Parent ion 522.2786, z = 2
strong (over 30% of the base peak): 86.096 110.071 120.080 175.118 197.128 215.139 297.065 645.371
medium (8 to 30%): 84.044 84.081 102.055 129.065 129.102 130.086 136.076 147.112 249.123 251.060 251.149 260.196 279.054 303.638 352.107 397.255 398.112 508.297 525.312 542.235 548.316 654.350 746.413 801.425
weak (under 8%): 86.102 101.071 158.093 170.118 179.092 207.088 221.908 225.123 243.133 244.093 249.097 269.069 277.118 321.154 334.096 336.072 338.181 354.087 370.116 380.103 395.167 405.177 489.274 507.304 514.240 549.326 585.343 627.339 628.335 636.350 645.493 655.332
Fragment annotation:
147.112  y1
260.196  y2
397.255  y3
525.312  y4
654.350  y5
801.425  y6
243.133  b2
129.102  y1-H2O
130.086  y1-NH3
507.304  y4-H2O
636.350  y5-H2O
225.123  b2-H2O
102.055  a1
215.139  a2
249.123  internal-FE-CO
251.149  internal-HL
277.118  internal-FE
395.167  internal-EQH
405.177  internal-FEQ
542.235  internal-FEQH
84.044  imm E-H2O
84.081  imm K-NH3
86.096  imm L/I
101.071  imm Q
110.071  imm H
120.080  imm F
ID: EIFEQHLK
Assignment confidence: high
Molecular formula: C48H74N12O14
Share of listed intensity explained: 54%
Backbone bonds with an ion: 6 of 7
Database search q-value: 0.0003
Protein match: Mitochondrial inner membrane m-AAA protease component paraplegin (SPG7, Q9UQ90)
Location: 487-494
Residues the ladder does not order: E1-I2

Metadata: The study's record names Caenorhabditis elegans and Homo sapiens. Cleavage enzyme: trypsin. Peptides were fragmented with HCD and the spectra were recorded on Q Exactive HF.